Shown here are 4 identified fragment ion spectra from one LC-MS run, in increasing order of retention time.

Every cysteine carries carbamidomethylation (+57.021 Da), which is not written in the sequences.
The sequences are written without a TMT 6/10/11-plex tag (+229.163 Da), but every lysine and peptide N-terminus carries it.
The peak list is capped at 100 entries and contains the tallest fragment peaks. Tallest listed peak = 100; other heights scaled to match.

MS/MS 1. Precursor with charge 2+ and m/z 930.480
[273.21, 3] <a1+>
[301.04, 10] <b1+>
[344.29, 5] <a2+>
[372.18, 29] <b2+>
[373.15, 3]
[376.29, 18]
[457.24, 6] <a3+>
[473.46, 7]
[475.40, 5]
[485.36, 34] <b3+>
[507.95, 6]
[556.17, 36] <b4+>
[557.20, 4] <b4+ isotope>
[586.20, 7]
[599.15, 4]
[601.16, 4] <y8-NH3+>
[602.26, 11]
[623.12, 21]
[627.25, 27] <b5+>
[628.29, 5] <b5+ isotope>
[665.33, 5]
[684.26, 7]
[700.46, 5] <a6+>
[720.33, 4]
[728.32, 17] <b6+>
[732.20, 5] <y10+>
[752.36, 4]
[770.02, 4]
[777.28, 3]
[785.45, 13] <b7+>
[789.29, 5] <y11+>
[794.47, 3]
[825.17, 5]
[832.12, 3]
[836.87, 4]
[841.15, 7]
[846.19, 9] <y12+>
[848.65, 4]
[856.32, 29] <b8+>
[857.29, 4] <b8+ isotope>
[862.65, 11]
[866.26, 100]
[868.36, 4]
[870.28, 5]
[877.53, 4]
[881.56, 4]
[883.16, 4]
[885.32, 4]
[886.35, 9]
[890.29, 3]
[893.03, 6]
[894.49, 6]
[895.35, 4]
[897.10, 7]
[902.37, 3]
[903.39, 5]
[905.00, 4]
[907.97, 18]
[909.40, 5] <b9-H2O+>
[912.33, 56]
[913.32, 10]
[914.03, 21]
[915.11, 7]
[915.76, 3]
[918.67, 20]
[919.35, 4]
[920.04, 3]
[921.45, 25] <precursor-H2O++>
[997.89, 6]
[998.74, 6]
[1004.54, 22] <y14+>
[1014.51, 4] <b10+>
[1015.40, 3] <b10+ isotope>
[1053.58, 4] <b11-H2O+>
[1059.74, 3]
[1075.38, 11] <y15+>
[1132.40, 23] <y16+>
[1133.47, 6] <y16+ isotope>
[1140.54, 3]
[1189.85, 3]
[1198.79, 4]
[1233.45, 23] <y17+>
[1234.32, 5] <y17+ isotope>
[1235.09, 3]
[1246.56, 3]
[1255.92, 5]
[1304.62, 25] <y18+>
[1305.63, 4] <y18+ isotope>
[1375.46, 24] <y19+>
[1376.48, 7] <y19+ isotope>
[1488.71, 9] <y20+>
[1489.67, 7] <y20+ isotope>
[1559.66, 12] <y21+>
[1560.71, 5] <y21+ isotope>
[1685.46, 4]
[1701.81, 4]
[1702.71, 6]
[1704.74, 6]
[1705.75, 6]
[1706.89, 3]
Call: AALAATGAASGGGGGGGGAGSR (near certain)
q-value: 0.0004 | Precursor neutral mass: 1858.945 Da

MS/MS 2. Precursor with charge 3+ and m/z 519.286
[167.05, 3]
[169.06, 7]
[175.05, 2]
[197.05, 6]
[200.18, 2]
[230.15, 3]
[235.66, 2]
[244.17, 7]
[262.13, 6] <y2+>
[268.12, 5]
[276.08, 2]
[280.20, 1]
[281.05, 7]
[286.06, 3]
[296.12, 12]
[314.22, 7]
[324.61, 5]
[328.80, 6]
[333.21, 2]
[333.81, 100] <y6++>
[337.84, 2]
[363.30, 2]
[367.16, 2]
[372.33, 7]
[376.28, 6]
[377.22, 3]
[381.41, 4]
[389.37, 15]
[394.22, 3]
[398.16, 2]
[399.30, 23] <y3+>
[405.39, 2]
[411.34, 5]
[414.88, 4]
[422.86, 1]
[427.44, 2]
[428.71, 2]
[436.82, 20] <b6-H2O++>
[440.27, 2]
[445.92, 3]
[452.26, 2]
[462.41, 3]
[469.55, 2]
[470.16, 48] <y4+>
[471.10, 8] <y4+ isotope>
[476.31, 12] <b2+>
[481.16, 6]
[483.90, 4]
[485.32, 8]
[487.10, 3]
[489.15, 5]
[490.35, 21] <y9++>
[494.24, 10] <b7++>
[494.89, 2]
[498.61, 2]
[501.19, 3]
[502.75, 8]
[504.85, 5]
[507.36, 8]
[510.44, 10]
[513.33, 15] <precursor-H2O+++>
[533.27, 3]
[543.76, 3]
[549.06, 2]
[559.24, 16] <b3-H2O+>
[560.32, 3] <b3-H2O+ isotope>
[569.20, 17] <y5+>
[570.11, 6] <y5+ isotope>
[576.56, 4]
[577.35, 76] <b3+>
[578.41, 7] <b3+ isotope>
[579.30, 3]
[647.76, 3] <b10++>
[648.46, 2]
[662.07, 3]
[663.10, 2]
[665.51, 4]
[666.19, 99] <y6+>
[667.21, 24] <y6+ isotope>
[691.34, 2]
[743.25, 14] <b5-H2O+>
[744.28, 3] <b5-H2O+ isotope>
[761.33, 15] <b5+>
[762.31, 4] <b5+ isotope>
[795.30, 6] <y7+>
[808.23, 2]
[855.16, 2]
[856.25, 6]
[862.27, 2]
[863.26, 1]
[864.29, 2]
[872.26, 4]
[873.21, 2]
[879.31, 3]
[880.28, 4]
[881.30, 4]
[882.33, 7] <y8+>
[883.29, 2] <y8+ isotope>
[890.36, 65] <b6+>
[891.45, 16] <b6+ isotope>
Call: FVTPSEPVAHSR (near certain)
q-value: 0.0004 | Precursor neutral mass: 1554.836 Da

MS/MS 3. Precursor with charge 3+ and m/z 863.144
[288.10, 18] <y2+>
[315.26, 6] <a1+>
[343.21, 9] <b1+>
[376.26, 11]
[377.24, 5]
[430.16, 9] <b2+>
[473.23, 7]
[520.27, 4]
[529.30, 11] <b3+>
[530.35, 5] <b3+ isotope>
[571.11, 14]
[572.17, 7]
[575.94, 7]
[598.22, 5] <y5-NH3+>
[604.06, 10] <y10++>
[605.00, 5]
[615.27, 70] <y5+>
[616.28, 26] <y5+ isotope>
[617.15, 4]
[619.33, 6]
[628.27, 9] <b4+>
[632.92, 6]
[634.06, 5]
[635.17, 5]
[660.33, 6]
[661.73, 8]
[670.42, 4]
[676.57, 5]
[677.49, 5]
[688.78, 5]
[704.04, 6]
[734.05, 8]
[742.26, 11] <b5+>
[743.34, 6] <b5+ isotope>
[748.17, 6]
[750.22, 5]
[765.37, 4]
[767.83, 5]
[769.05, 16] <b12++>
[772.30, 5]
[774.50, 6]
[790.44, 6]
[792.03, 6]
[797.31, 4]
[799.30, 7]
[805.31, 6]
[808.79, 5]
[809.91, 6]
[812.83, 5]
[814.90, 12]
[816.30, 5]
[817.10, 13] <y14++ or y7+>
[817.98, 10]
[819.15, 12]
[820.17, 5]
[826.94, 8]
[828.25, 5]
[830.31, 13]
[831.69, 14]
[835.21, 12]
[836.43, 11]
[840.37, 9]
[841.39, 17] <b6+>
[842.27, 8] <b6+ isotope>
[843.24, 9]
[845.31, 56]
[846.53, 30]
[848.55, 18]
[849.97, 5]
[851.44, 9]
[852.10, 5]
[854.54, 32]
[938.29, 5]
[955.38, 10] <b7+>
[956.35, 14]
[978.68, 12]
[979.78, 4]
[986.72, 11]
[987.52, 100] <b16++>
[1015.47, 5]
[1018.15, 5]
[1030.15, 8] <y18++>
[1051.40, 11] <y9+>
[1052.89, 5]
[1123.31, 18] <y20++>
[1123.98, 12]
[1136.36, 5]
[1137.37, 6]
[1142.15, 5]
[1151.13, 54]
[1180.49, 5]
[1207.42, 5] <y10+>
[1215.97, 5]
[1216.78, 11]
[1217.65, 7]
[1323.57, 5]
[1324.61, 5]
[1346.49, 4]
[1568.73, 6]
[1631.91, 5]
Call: ISVVNVNPTNIRPHSDTPEIR (near certain)
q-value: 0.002 | Precursor neutral mass: 2586.410 Da

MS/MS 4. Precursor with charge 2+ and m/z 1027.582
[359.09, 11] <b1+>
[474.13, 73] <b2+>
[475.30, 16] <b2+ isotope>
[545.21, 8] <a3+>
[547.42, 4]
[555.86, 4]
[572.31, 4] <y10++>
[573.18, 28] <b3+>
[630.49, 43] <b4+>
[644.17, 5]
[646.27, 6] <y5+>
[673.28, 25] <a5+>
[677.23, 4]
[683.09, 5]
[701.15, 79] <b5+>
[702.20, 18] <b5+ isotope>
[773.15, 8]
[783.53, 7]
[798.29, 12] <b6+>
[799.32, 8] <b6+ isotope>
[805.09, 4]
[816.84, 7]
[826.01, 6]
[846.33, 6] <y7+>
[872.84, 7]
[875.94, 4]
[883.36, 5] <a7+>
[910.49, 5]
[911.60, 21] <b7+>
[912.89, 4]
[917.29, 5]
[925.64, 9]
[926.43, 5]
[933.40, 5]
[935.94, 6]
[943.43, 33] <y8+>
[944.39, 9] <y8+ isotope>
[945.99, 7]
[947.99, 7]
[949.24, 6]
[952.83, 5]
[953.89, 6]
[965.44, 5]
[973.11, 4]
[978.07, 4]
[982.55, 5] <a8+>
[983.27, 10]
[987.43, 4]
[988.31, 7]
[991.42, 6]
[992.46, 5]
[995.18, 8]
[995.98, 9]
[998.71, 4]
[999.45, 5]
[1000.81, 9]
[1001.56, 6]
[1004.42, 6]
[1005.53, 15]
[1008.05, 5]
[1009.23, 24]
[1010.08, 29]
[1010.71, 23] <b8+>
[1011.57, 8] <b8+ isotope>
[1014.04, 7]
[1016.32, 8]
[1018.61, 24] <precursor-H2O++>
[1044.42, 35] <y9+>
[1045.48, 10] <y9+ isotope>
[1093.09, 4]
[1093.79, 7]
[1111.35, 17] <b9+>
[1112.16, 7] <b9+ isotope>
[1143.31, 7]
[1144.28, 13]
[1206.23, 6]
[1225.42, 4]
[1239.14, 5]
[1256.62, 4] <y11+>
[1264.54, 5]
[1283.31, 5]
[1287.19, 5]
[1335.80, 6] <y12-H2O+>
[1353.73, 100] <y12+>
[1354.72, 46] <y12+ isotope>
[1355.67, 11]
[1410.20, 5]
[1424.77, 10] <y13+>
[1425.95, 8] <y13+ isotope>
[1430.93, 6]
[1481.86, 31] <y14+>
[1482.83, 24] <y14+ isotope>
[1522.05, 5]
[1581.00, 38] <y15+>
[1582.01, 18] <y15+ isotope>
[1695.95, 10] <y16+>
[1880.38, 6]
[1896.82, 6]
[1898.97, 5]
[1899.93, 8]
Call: EDVGAPLVTPSLLQMVR (near certain)
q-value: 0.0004 | Precursor neutral mass: 2053.149 Da

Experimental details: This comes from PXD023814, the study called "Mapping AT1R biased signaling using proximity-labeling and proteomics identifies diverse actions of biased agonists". In terms of species, the sample is from Homo sapiens. The study maps proteins near the angiotensin II type 1 receptor (AT1R) after stimulation with six ligands of different bias (full agonist, partial agonist, G protein-biased and beta-arrestin-biased agonists) at 90 s, 10 min and 60 min, using APEX peroxidase proximity labeling in receptor-overexpressing cells. Biotinylated proteins were enriched and quantified by multiplexed TMT proteomics, with four independent experiments per time point. Conditions of this sample: material: cells (streptavidin-enriched proximity-labeled proteins); genotype: doxycycline-inducible AT1R-APEX overexpression; extract: biotin-streptavidin enrichment; method: TMT multiplexed labeling, Orbitrap. The digestion used trypsin. Fragmented using CID. Fragments were measured at unit resolution, so match them within 0.5 m/z.